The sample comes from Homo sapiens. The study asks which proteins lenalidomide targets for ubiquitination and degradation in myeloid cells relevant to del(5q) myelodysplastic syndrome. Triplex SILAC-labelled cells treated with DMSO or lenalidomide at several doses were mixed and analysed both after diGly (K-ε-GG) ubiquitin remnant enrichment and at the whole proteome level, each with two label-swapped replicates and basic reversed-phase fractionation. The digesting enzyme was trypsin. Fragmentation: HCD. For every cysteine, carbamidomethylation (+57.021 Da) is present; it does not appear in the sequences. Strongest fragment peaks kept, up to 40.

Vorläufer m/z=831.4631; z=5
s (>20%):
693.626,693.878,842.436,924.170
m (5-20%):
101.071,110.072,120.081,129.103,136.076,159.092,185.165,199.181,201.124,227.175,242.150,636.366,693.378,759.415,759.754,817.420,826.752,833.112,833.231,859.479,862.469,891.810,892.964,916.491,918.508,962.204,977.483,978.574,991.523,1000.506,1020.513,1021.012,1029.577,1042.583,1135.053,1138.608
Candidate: TKPQSFQVILQLPPQQLGAVFDKCPELREPLLAHVR, probability 60%
Assignments: {"101.07": "Imm-Q", "110.07": "Imm-H", "120.08": "Imm-F", "242.15": "internal LGA", "817.42": "b7", "859.48": "y14++", "891.81": "y23+++", "916.49": "b8", "924.17": "y24+++", "1029.58": "b9"}